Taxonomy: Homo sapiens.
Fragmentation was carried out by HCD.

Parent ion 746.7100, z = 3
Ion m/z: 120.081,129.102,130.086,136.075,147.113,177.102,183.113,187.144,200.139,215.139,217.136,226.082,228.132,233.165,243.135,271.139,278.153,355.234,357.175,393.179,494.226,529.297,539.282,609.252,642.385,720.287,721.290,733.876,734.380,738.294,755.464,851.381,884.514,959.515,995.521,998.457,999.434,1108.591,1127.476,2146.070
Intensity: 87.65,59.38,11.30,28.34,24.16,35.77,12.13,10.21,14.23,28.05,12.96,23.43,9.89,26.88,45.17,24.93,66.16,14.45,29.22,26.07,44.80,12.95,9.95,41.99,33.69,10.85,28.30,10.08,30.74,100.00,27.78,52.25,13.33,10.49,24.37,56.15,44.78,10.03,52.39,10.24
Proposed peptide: LKGETILENIEFLEDTDMK - 99%
PTMs: none | Share of listed intensity explained: 71% | Species: Homo sapiens
Peak identities: 120.081 = immonium F, 129.102 = y1-H2O+, 130.086 = y1-NH3+, 147.113 = y1+, 187.144 = internal-TI-CO, 200.139 = internal-NI-CO, 215.139 = internal-TI, 228.132 = internal-NI, 243.135 = internal-LE, 278.153 = y2+, 357.175 = internal-LEN, 393.179 = y3+, 494.226 = y4+, 529.297 = b5+, 609.252 = y5+, 642.385 = b6+, 720.287 = y6-H2O+, 738.294 = y6+, 755.464 = b7+, 851.381 = y7+, 884.514 = b8+, 998.457 = y8+, 1127.476 = y9+